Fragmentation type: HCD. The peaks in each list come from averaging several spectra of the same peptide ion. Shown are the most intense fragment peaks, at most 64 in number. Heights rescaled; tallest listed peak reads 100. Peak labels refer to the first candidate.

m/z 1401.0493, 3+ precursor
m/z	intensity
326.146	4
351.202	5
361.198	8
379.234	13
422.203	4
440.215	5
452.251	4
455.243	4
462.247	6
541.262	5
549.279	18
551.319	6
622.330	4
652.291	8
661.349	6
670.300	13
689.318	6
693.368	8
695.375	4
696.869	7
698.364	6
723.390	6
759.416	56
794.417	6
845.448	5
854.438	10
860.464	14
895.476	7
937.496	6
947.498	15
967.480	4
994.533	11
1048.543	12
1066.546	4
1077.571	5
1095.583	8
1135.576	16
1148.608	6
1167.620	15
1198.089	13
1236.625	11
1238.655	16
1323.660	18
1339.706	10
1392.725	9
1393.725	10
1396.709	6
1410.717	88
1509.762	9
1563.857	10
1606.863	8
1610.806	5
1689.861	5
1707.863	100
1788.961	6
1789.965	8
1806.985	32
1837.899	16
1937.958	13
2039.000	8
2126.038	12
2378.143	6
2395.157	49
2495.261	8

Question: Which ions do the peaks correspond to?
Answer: 759.416 is y(6)+, 2395.157 is y(23)+, 1806.985 is b(18)+, 549.279 is y(4)+, 1323.660 is y(12)+, 1238.655 is b(12)+, 1135.576 is y(10)+, 947.498 is y(8)+, 860.464 is y(7)+, 1198.089 is y(23)++, 1937.958 is y(18)+, 1048.543 is y(9)+, 2126.038 is y(20)+, 1236.625 is y(11)+, 994.533 is b(20)-NH3++, 1393.725 is b(14)-NH3+, 1339.706 is b(13)+, 1392.725 is b(14)-H2O+, 1509.762 is y(14)+, 1606.863 is b(16)+, 1789.965 is b(18)-NH3+, 361.198 is y(2)+, 2039.000 is y(19)+, 696.869 is b(14)-H2O++, 895.476 is b(18)-NH3++, 462.247 is y(3)+, 1788.961 is b(18)-H2O+, 661.349 is b(13)-H2O++, 698.364 is b(6)+, 937.496 is b(9)+, 2378.143 is y(23)-NH3+, 845.448 is b(17)-H2O++, 1610.806 is y(15)+, 622.330 is int PNNKPA, 326.146 is int PNN

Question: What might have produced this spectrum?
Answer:
* MLPNNKPAATTVTAPVTVPTASTTEPTVSSTSTSTPISTWR (prob. 0.99)

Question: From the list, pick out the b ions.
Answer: b6, b9, b12, b13, b16 and b18.

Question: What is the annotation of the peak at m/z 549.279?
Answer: m/z 549.279 = y(4)+; the last 4 residues (STWR), charge 1+.

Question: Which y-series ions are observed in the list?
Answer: y2, y3, y4, y6, y7, y8, y9, y10, y11, y12, y14, y15, y18, y19, y20 and y23.